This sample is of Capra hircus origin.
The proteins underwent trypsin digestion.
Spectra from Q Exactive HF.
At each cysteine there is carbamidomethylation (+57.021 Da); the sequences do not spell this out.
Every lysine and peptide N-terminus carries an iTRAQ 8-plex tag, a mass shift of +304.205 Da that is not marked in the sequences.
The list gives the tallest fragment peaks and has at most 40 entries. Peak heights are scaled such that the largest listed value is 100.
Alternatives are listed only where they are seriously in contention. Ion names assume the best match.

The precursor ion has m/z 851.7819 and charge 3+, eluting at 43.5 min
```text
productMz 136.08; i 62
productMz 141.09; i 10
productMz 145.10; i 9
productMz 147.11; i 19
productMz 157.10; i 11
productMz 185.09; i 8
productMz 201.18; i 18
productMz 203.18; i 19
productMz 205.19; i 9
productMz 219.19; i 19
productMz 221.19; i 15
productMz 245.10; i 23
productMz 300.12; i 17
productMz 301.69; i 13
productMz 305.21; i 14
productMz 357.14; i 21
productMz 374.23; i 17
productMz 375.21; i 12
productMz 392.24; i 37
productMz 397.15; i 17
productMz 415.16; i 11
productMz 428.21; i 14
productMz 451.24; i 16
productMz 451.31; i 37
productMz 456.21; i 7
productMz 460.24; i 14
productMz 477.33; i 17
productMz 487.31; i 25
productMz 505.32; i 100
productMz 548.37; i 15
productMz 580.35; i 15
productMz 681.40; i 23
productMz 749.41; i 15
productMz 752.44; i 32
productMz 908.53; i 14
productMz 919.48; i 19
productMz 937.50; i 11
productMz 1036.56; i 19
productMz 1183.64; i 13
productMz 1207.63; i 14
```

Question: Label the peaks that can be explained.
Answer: b2 (505.32), Y immonium (136.08), y1 (451.31), b1 (392.24), y4 (752.44), b2-18 (487.31), PM(+15.99) internal (245.10), y3 (681.40), PSDG internal (357.14), b6-18 (919.48), b7 (1036.56), a2 (477.33), PSD internal (300.12), b4 (749.41), y2 (580.35), y6 (908.53), cleaved tag (305.21), y9 (1207.63), b8 (1183.64), b6 (937.50), GV internal (157.10), PS internal (185.09), PSDGV internal (456.21)

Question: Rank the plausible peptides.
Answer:
1) SIPM(+15.99)STVFYPSDGVATEK, 99%

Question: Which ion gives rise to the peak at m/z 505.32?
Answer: Identity of m/z 505.32: b2 - the first 2 residues (SI), charge 1+.

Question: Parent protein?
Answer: Transketolase (TKT, A0A8C2SJN3), residues 439 to 456.